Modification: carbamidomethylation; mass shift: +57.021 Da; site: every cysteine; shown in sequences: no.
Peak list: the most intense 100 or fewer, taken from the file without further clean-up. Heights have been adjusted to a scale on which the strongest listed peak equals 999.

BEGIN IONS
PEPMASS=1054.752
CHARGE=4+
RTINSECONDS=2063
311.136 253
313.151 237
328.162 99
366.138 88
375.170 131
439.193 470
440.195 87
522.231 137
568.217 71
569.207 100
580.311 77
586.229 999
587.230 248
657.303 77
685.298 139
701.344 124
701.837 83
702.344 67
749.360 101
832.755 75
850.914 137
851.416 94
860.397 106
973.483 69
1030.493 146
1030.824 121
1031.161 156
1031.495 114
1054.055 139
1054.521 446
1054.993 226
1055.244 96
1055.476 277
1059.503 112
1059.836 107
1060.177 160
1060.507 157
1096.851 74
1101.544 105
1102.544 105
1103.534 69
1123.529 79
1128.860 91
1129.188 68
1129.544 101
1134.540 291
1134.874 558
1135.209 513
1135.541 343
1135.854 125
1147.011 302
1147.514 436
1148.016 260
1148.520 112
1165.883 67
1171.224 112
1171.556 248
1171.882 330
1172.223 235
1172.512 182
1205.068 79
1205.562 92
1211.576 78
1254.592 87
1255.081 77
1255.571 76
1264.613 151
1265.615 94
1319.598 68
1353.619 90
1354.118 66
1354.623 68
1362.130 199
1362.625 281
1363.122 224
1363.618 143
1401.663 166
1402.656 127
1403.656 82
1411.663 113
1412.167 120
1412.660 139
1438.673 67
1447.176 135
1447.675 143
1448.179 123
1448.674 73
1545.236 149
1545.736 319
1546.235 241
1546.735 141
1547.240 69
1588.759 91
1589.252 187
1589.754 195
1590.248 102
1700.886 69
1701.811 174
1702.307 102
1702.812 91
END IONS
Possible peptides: {"QAQQMVQPQSPVAVSQSKPGCYDNGKHYQINQQWER at M+1": "good, 85%"}
Modifications: only the fixed ones | Chemical formula: C180H276N56O58S2 | Share of listed intensity explained: 61% | Cleavages seen: 15 of 35 | Order not fixed by the main ion series: Q1-Q3, Q4-Q7, P8-Q9, P11-V12, S15-Q16, S17-K18, P19-D23, N24-K26, N31-R36
Annotated peaks:
860.397	y6
973.483	y7 +I
1101.544	y8 +Q
1264.613	y9 +Y
1401.663	y10 +H
701.344	y10²⁺
850.914	y13²⁺ +NGK
1147.011	y18²⁺
1254.592	y20²⁺ +SK
1362.130	y22²⁺ +SQ
1411.663	y23²⁺ +V
1447.176	y24²⁺ +A
1545.236	y26²⁺ +PV
1030.493	y26³⁺
1588.759	y27²⁺ +S
1059.503	y27³⁺
1134.540	y29³⁺ +PQ
328.162	b3 +QAQ
1353.619	y22-NH3²⁺
1438.673	y24-NH3²⁺
311.136	b3-NH3
439.193	b4-NH3
313.151	internal PQS
580.311	internal PQSPVA
440.195	b4-NH3 iso1
851.416	y13²⁺ iso1
1030.824	y26³⁺ iso1
1031.161	y26³⁺ iso2
1031.495	y26³⁺ iso3
1059.836	y27³⁺ iso1
1060.177	y27³⁺ iso2
1060.507	y27³⁺ iso3
1102.544	y8 iso1
1134.874	y29³⁺ iso1
1135.209	y29³⁺ iso2
1135.541	y29³⁺ iso3
1147.514	y18²⁺ iso1
1148.016	y18²⁺ iso2
1148.520	y18²⁺ iso3
1265.615	y9 iso1
1354.118	y22-NH3²⁺ iso1
1354.623	y22-NH3²⁺ iso2
1362.625	y22²⁺ iso1
1363.122	y22²⁺ iso2
1363.618	y22²⁺ iso3
1402.656	y10 iso1
1403.656	y10 iso2
1412.167	y23²⁺ iso1
1412.660	y23²⁺ iso2
1447.675	y24²⁺ iso1
1448.179	y24²⁺ iso2
1448.674	y24²⁺ iso3
1545.736	y26²⁺ iso1
1546.235	y26²⁺ iso2
1546.735	y26²⁺ iso3
1589.252	y27²⁺ iso1
1589.754	y27²⁺ iso2
1590.248	y27²⁺ iso3

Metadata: The sample under study is from Homo sapiens. Sample conditions: strain: primary adipose-derived stem cells; medium: StemPro E8 serum- and albumin-free medium; time: 24 h preconditioning; method: nanoUPLC C18 reversed phase, Q Exactive Plus, positive mode, label-free. Peptides were generated by digestion with trypsin. Fragmentation | HCD.